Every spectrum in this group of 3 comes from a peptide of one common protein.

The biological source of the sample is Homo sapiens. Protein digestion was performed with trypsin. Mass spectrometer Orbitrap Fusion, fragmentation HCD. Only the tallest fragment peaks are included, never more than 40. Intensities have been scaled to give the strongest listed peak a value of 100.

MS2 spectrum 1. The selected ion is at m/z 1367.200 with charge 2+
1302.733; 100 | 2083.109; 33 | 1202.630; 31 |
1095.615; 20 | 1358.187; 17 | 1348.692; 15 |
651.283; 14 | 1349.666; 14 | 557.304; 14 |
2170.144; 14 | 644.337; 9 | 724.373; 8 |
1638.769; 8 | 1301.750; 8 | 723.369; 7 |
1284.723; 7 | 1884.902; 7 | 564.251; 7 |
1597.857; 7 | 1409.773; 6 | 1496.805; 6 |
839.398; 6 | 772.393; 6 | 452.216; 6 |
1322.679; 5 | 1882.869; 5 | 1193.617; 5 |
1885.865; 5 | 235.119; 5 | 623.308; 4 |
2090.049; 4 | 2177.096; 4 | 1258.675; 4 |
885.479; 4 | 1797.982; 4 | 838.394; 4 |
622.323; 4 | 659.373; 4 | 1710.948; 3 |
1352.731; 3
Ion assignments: 557.304 y5 | 644.337 y6 | 772.393 y7 | 885.479 y8 | 1095.615 y10 | 1409.773 y14 | 1496.805 y15 | 1597.857 y16 | 1710.948 y17 | 1797.982 y18 | 2083.109 y21 | 2170.144 y22 | 1202.630 y24++ | 564.251 b5 | 651.283 b6 | 1638.769 b17 | 2090.049 b21 | 2177.096 b22 | 1193.617 y24-H2O++ | 1358.187 p-H2O++ | 235.119 int PH
Putative peptide: NSQPHSPTSSLTSGGSLPLLQSPPSTR, high, 99%

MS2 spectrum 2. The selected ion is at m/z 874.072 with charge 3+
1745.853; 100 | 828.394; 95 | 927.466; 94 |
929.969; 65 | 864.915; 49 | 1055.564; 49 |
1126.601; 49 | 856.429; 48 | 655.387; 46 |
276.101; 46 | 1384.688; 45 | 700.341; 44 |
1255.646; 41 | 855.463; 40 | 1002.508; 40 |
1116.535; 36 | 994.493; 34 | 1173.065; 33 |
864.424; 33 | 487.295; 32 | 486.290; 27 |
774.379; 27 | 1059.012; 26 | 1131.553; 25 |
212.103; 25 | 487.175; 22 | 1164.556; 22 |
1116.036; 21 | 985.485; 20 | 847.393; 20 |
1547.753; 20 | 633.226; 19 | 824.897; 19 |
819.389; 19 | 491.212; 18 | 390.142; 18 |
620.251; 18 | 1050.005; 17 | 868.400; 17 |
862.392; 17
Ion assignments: 700.341 y5 | 828.394 y6 | 927.466 y7 | 1055.564 y8 | 1126.601 y9 | 1255.646 y10 | 1384.688 y11 | 1547.753 y12 | 774.379 y12++ | 824.897 y13++ | 1745.853 y14 | 929.969 y15++ | 994.493 y16++ | 1059.012 y17++ | 1116.036 y18++ | 1173.065 y19++ | 276.101 b2 | 390.142 b3 | 633.226 b5 | 864.424 y14-H2O++ | 864.915 y14-NH3++ | 985.485 y16-H2O++ | 1050.005 y17-H2O++ | 1164.556 y19-NH3++ | 212.103 b2-CH4SO | 868.400 p-NH3+++ | 487.175 int NNEE | 491.212 int PTYE | 1116.535 y18++ 13C
Putative peptide: M[Oxidation]QNNEELPTYEEAKVQSQYFR, high, 99%

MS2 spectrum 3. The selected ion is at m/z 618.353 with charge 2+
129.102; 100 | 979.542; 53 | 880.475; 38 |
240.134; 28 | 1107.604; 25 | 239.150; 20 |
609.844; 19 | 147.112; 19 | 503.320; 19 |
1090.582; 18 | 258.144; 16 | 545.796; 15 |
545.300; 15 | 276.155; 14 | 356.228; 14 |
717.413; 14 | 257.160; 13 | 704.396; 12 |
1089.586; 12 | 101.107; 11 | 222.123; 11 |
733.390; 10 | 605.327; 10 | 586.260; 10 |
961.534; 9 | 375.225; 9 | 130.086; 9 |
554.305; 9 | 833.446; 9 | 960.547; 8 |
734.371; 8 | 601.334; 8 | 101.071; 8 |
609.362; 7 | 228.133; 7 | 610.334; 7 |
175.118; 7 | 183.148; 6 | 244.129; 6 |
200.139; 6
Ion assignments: 147.112 y1 | 276.155 y2 | 375.225 y3 | 503.320 y4 | 717.413 y6 | 880.475 y7 | 979.542 y8 | 1107.604 y9 | 554.305 y9++ | 257.160 b2 | 356.228 b3 | 733.390 b6 | 960.547 b8 | 1089.586 b9 | 545.300 b9++ | 129.102 y1-H2O | 130.086 y1-NH3 | 258.144 y2-H2O | 961.534 y8-H2O | 1090.582 y9-NH3 | 545.796 y9-NH3++ | 239.150 b2-H2O | 240.134 b2-NH3 | 601.334 b5-NH3 | 101.107 a1 | 609.844 p-NH3++ | 200.139 int QV-CO | 228.133 int QV | 244.129 int DK | 101.071 imm(Q)
Putative peptide: KQVYVDKVEK, high, 99%

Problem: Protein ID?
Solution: Angiomotin (AMOT, Q4VCS5).

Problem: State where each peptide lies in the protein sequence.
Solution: MQNNEELPTYEEAKVQSQYFR (100-120), NSQPHSPTSSLTSGGSLPLLQSPPSTR (304-330), KQVYVDKVEK (596-605).

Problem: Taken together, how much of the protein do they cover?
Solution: 58 of 1084 residues; coverage 5%.